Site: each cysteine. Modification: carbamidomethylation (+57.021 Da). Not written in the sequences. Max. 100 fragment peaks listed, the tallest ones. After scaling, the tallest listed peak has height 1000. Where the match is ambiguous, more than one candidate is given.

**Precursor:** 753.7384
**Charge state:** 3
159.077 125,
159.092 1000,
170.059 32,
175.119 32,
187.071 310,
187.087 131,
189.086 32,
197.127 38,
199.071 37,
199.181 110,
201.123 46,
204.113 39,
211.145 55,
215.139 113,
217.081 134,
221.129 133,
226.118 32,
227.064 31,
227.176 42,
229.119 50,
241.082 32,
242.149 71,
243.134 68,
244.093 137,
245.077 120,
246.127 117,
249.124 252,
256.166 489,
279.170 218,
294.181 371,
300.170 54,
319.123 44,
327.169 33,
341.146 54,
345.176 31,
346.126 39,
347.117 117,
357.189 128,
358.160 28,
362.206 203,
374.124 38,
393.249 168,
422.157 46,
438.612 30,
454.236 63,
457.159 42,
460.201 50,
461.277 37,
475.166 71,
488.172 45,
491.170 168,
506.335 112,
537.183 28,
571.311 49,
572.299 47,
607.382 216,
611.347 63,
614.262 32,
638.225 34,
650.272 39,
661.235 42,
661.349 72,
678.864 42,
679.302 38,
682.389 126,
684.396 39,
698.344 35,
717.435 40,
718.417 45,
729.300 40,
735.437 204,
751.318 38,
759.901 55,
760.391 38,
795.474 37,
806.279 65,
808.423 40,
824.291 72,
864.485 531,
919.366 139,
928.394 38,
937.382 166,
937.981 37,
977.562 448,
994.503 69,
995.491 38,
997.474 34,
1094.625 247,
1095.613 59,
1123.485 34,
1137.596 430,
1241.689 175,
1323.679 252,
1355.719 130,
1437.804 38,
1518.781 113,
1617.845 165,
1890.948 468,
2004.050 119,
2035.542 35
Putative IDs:
1. AALLGSEVYNFGELLAHDVLK (99%)
Mods: none
Theoretical neutral mass: 2258.1947 Da
Precursor mass error: -0.6 ppm
Explained intensity: 19%
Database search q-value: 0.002
From protein: 26S proteasome non-ATPase regulatory subunit 13 (NEMVEDRAFT_v1g79078, A7RF73)
Organism: Nematostella vectensis
Observed mass: 2258.193 Da
Peptide ends: one end was not made by the enzyme
Residues whose order the peaks leave open: A1-L3, G5-E7, G12-L14, H17-K21
Peaks accounted for: b3 (256.166) | y5 (611.347) | y6 (682.389) | y13 2+ (759.901) | y7 (795.474) | y10 (1094.625) | y11 (1241.689) | y12 (1355.719) | y13 (1518.781) | y14 (1617.845) | y17 (1890.948) | y18 (2004.050)

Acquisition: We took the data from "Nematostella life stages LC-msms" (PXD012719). Derived from Nematostella vectensis. The study compares proteomes, especially toxin abundances, across life stages of the sea anemone Nematostella vectensis. Unfertilized eggs (4 replicates) were re-run separately from other stages to avoid carry-over of abundant adult toxins, and one adult female sample was re-run for comparability with the earlier dataset. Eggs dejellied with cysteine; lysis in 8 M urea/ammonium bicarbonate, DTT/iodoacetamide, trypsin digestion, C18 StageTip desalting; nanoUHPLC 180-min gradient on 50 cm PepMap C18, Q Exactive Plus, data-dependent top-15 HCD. Enzyme used for proteolysis: trypsin. Fragments with a clear isotope pattern were recalculated as singly charged ions.